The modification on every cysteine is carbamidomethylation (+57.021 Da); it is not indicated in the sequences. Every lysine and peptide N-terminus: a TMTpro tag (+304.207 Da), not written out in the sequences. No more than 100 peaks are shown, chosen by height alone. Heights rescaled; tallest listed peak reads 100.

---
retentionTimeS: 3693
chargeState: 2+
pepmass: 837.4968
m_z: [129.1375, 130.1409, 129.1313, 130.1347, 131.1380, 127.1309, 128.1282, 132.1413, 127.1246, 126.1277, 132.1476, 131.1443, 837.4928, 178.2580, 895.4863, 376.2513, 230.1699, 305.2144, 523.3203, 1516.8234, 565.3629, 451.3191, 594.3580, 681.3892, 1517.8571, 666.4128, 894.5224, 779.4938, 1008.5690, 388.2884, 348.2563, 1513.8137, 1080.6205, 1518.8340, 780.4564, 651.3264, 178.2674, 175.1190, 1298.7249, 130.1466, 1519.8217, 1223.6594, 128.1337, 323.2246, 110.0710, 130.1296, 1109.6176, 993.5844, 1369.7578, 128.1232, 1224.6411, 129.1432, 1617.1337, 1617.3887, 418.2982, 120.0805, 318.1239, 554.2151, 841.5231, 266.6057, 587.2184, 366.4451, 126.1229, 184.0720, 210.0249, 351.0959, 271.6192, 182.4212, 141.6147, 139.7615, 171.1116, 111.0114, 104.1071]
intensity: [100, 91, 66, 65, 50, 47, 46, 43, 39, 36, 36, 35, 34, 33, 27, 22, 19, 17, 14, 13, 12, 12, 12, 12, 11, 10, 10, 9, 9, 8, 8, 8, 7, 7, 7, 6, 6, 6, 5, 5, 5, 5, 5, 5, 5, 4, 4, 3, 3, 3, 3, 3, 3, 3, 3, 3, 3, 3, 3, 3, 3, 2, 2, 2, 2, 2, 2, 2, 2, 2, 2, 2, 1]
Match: AFASVDLTNK
Confidence: very likely
PTMs: only the fixed ones
Formula: C63[13C]14H126N14[15N]4O22
Theoretical neutral mass: 1672.9645 Da
Precursor error: +8.7 ppm
Intensity explained: 83%
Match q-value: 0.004
Protein match: Acyl-coenzyme A thioesterase 13 (Acot13, Q9CQR4)
Protein positions: 114-123
Organism: Mus musculus
Neutral mass: 1672.979 Da
Order taken from the database: none
Peak identities:
129.1375 → reporter ion
130.1409 → reporter ion
129.1313 → reporter ion
130.1347 → reporter ion
131.1380 → reporter ion
127.1309 → reporter ion
128.1282 → reporter ion
132.1413 → reporter ion
127.1246 → reporter ion
126.1277 → reporter ion
132.1476 → reporter ion
131.1443 → reporter ion
837.4928 → p^2
895.4863 → b6
376.2513 → b1
305.2144 → intact tag
523.3203 → b2
565.3629 → y2
451.3191 → y1
594.3580 → b3
681.3892 → b4
666.4128 → y3
894.5224 → y5
779.4938 → y4
1008.5690 → b7
348.2563 → a1
1080.6205 → y7
780.4564 → b5
1298.7249 → y9
130.1466 → reporter ion
1223.6594 → b9
128.1337 → reporter ion
130.1296 → reporter ion
1109.6176 → b8
993.5844 → y6
128.1232 → reporter ion
129.1432 → reporter ion
120.0805 → imm. F
126.1229 → reporter ion

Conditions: The sample originates from Mus musculus. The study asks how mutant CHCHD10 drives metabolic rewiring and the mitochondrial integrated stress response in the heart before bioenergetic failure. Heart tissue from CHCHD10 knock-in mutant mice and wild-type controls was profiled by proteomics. The sample: material: heart. The digesting enzyme was trypsin. MS/MS on Orbitrap Fusion Lumos, fragmentation by HCD.